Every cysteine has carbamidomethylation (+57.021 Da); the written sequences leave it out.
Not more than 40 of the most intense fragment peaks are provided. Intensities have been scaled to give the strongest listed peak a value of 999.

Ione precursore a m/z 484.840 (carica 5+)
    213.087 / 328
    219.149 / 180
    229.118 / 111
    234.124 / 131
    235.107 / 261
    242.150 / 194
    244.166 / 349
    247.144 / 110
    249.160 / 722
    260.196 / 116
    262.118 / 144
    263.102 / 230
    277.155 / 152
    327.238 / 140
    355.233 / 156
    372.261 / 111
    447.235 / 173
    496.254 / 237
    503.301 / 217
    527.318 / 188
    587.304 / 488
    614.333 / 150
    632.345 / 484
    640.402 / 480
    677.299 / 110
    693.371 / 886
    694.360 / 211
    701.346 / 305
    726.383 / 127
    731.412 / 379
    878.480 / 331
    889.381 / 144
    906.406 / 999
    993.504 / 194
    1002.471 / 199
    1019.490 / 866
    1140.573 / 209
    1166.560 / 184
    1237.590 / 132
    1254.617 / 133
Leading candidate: NKHEGQPDLFNFDFVEMKPK, near certain
Modifications: none
Elemental formula: C110H162N28O32S
From protein: Phospholipase B-like (NEMVEDRAFT_v1g161656, A7RQR6)
Location: 524-543
Measured neutral mass: 2419.164 Da
Residues whose order the peaks leave open: N1-D8, P19-K20
Explained peaks: 244.166 [y2], 372.261 [y3], 503.301 [y4], 632.345 [y5], 731.412 [y6], 878.480 [y7], 993.504 [y8], 1140.573 [y9], 1254.617 [y10], 701.346 [y11++], 906.406 [b8], 1019.490 [b9], 1166.560 [b10], 355.233 [y3-NH3], 614.333 [y5-H2O], 1237.590 [y10-NH3], 677.299 [b6-NH3], 889.381 [b8-NH3], 1002.471 [b9-NH3], 213.087 [internal PD], 219.149 [internal FV-CO], 229.118 [internal DL], 234.124 [internal FN-CO], 235.107 [internal FD-CO], 247.144 [internal FV], 262.118 [internal FN], 263.102 [internal FD]

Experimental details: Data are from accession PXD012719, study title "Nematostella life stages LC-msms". The sample was prepared from Nematostella vectensis. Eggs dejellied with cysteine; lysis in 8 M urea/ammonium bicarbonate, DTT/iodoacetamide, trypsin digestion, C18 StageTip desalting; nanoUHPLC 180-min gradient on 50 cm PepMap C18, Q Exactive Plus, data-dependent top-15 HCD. Protein cleavage by trypsin. Fragment peaks have been charge-reduced to 1+ wherever their charge could be determined.